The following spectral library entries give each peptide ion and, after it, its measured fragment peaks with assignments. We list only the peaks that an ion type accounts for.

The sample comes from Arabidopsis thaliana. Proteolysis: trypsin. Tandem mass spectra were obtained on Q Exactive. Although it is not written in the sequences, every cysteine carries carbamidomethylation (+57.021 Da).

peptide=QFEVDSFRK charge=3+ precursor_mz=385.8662
120.0820 | 100 = imm. F; 129.1030 | 25 = y1-H2O; 130.0870 | 20 = y1-NH3;
147.1130 | 19 = y1; 249.1230 | 7 = internal FE-CO; 258.1250 | 21 = b2-H2O;
259.1060 | 8 = b2-NH3; 269.1620 | 40 = y4++; 277.1180 | 7 = internal FE;
303.2150 | 12 = y2; 326.6750 | 16 = y5++; 431.7270 | 29 = y7-H2O++;
450.2840 | 25 = y3; 486.2360 | 12 = b4-H2O; 537.3170 | 55 = y4;
601.2630 | 9 = b5-H2O; 634.3350 | 9 = y5-H2O; 635.3220 | 9 = y5-NH3;
652.3450 | 64 = y5; 751.4150 | 10 = y6
How sure: very high

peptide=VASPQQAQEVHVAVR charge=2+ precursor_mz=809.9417
143.1190 | 9 = a2; 171.1140 | 20 = b2; 175.1200 | 28 = y1;
198.1250 | 8 = internal PQ-CO; 226.1200 | 49 = internal PQ; 258.1470 | 9 = b3;
274.1890 | 9 = y2; 345.2260 | 44 = y3; 354.1790 | 28 = internal PQQ;
425.2150 | 11 = internal PQQA; 441.2120 | 8 = internal SPQQ; 444.2960 | 23 = y4;
560.3050 | 10 = y10-NH3++; 581.3560 | 52 = y5; 623.8390 | 8 = y11-H2O++;
624.3350 | 21 = y11-NH3++; 672.8590 | 16 = y12-NH3++; 680.4240 | 30 = y6;
681.3700 | 100 = y12++; 716.3790 | 10 = y13-NH3++; 724.8890 | 24 = y13++;
920.4930 | 8 = y8-NH3; 937.5280 | 55 = y8; 1008.5640 | 89 = y9;
1119.5959 | 18 = y10-NH3; 1136.6240 | 66 = y10; 1175.5880 | 8 = b11;
1247.6580 | 7 = y11-NH3; 1264.6770 | 15 = y11; 1274.6600 | 7 = b12;
1361.7410 | 25 = y12
How sure: very high